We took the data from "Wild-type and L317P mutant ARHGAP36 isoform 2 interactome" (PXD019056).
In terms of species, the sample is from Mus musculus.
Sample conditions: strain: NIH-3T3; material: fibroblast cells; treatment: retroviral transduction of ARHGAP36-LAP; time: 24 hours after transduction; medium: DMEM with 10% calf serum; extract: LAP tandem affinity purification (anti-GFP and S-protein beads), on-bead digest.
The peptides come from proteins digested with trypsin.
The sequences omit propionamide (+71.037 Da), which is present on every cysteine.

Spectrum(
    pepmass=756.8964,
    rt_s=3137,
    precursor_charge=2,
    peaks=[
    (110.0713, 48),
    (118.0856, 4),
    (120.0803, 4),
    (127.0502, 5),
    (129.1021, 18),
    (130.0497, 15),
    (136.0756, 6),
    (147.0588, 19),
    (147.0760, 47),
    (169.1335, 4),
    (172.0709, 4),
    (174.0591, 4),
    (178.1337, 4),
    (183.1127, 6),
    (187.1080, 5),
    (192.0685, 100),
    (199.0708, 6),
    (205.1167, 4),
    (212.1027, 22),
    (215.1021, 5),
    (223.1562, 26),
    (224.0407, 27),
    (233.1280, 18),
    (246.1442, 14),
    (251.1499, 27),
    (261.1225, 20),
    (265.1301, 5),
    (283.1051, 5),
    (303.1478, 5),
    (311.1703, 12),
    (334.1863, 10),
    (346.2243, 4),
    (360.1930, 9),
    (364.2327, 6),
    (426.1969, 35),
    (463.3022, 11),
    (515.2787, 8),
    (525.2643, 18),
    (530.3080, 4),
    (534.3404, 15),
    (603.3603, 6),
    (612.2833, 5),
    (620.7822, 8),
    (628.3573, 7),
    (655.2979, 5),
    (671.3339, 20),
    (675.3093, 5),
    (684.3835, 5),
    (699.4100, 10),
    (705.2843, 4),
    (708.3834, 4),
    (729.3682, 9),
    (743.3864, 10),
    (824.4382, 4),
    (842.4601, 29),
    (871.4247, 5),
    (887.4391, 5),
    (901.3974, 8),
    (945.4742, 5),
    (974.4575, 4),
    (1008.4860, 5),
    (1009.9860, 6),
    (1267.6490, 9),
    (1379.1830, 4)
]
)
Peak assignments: 147.0760 y1 +Q, 246.1442 y2 +V, 671.3339 y6, 515.2787 b5, 743.3864 b7 +ID, 842.4601 b8 +V, 1267.6490 b12, 130.0497 y1-NH3, 311.1703 internal VPN, 426.1969 internal DVPN, 525.2643 internal PNVDV
Candidate: SAKLDIDVPNVDVQ
Match probability: 0.90
Modifications: none
Elemental formula: C65H109N17O24
Precursor error: -3.2 ppm
Share of listed intensity explained: 28%
Protein match: AHNAK nucleoprotein (Ahnak, E9Q616)
Position in protein: 855-868
Organism: Mus musculus
Measured neutral mass: 1511.778 Da
Termini: one end was not made by the enzyme
Order not fixed by the main ion series: S1-D5, I6-D7, P9-D12